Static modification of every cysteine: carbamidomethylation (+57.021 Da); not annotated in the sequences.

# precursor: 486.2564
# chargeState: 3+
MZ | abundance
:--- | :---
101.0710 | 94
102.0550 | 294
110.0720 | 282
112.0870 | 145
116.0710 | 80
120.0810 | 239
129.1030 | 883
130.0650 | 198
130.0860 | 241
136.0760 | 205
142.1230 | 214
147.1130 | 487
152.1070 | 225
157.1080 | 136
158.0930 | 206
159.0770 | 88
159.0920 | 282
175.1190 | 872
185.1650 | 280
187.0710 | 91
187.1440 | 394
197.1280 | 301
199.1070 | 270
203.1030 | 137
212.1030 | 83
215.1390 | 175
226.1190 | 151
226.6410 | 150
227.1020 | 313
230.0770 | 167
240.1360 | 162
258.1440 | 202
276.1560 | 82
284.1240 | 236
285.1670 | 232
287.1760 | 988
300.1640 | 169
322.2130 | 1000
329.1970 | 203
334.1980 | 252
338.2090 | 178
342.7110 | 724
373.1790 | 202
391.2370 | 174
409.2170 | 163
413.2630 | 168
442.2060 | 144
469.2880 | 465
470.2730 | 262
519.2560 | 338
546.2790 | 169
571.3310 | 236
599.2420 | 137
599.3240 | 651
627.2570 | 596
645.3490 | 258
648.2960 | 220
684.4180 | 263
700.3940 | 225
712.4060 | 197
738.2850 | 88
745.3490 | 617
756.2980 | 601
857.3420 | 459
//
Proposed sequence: RQKGELPEGWEK, 99%
Modified residues: none | Calculated mass: 1455.7470 Da | Precursor error: +0.2 ppm | Matched intensity: 35% | Bonds covered: 8 of 11 | Source protein: Transketolase (NCU01328, F5HDV2) | Location: 334-345 | Measured neutral mass: 1455.747 Da | Residues whose order the peaks leave open: R1-Q2, G4-E5, G9-W10
Peak identities: y1 at 147.1130; y2 at 276.1560; y4 at 519.2560; y5 at 648.2960; y6 at 745.3490; y6^2 at 373.1790; b2 at 285.1670; b3 at 413.2630; b5 at 599.3240; b5^2 at 300.1640; b6 at 712.4060; y1-H2O at 129.1030; y1-NH3 at 130.0860; y2-H2O at 258.1440; b4-H2O^2 at 226.6410; a5 at 571.3310; a6 at 684.4180; int(PEG) at 284.1240; int(PEGWE) at 599.2420; imm Q at 101.0710; imm E at 102.0550; imm R-NH3 at 112.0870; imm W at 159.0920

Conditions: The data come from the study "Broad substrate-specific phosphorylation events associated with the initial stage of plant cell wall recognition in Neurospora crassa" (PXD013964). Species of origin: Neurospora crassa. Proteolytic enzyme: trypsin. Instrument of acquisition: Q Exactive.